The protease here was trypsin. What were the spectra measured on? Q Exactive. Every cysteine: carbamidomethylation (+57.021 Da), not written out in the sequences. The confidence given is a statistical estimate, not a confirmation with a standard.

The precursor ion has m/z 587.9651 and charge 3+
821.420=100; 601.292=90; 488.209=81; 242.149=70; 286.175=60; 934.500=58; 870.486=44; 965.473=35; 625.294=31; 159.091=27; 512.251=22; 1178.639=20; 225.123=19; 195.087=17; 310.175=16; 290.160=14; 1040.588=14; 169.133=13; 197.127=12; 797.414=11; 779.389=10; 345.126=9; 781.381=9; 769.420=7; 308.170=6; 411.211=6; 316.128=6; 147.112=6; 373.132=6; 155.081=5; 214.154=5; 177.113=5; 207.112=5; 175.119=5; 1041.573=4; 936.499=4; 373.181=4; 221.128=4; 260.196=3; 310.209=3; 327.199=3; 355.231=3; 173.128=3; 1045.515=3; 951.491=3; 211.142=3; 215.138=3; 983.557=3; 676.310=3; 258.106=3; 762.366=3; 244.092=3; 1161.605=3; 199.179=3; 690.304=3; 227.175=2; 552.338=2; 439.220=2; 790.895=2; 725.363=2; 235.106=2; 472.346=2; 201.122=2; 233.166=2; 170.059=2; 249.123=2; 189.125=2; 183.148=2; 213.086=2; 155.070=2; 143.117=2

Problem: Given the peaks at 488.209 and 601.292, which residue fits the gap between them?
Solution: They sit 113.083 apart, and that matches leucine or isoleucine (L/I) (residue mass 113.084).

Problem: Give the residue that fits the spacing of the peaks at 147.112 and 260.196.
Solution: A difference of 113.084 is observed; it matches leucine or isoleucine (L/I), residue mass 113.084.

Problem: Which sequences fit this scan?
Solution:
1) RTDDIPVWDQEFLK: 0.99

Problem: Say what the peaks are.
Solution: 147.112: y1 | 159.091: Imm-W | 260.196: y2 | 373.132: int(DQE) | 373.181: b3 | 488.209: b4 | 601.292: b5 | 762.366: y6-NH3 | 769.420: a7 | 779.389: y6 | 797.414: b7 | 965.473: y7 | 1161.605: y9

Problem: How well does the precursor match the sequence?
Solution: The m/z should be 587.9651 in theory, so the error is +0.1 ppm.

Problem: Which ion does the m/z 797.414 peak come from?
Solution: m/z 797.414 is assigned as b7, that is, the first 7 residues (RTDDIPV), charge 1+.